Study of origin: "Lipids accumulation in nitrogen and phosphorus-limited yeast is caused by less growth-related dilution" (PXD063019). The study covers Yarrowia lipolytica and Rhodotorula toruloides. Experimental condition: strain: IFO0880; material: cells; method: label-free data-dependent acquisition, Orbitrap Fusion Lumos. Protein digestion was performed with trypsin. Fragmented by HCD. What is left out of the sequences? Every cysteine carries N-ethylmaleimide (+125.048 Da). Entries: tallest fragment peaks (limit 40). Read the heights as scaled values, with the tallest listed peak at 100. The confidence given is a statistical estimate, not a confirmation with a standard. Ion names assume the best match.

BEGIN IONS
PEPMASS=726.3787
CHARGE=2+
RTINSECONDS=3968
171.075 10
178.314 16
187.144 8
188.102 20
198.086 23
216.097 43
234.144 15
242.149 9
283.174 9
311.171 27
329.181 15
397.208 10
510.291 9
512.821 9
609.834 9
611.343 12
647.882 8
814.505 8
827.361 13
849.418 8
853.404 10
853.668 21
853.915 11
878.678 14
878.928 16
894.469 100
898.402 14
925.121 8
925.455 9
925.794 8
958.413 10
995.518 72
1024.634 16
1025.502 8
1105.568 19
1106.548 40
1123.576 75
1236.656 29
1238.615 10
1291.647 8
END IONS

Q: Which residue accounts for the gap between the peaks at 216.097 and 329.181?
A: It works out to 113.084, which fits leucine or isoleucine (L/I) (residue mass 113.084).

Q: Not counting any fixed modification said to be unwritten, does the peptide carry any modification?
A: No, there is none to report.

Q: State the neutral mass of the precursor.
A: The expression (m/z − 1.00728) × 2 evaluates to 1450.743 Da.

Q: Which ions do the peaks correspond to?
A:
a_2 188.10
b_2-H2O 198.09
b_2 216.10
y_2 234.14
internal IQ 242.15
b_3-H2O 311.17
b_3 329.18
y_3 397.21
y_4 510.29
y_10-H2O(2+) 609.83
y_5 611.34
y_7 894.47
y_8 995.52
y_9-H2O 1105.57
y_9-NH3 1106.55
y_9 1123.58
y_10 1236.66

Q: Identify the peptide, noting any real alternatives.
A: NTIQTPWTLYSK
Est. probability: 99%
Alternatives: nothing close

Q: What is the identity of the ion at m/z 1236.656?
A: m/z 1236.656 is assigned as y_10, that is, the last 10 residues (IQTPWTLYSK), charge 1+.

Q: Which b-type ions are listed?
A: b2 and b3.

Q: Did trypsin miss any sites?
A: No.

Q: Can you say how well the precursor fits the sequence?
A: The expected m/z is 726.3801, making the error -1.9 ppm.